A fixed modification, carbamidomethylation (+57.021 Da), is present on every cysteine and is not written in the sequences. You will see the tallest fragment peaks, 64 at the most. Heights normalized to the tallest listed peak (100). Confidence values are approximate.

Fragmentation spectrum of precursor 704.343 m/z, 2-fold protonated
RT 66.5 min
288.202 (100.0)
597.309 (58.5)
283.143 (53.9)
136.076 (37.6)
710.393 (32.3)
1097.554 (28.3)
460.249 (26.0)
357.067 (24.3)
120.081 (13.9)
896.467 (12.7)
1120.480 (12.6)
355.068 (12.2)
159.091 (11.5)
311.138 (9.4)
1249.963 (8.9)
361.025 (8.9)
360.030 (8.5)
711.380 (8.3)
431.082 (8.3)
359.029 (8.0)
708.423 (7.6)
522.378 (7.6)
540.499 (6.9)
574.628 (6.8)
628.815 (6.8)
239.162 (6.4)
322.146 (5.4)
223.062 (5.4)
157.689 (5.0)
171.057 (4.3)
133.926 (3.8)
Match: YFSNWLHGDLR
Confidence in the match: secure
Modified residues: none; Elemental formula: C66H90N18O17; Backbone bonds with an ion: 6 of 10; Observed mass: 1406.671 Da; Order not shown by the fragments: Y1-F2, S3-N4, G8-D9, L10-R11
Assignments: y2 288.202, y4 460.249, y5 597.309, y6 710.393, y7 896.467, y9 1097.554, b2 311.138, b9 1120.480, a2 283.143, imm. F 120.081, imm. Y 136.076, imm. W 159.091

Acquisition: Material from Homo sapiens was analysed. Fragmented by HCD.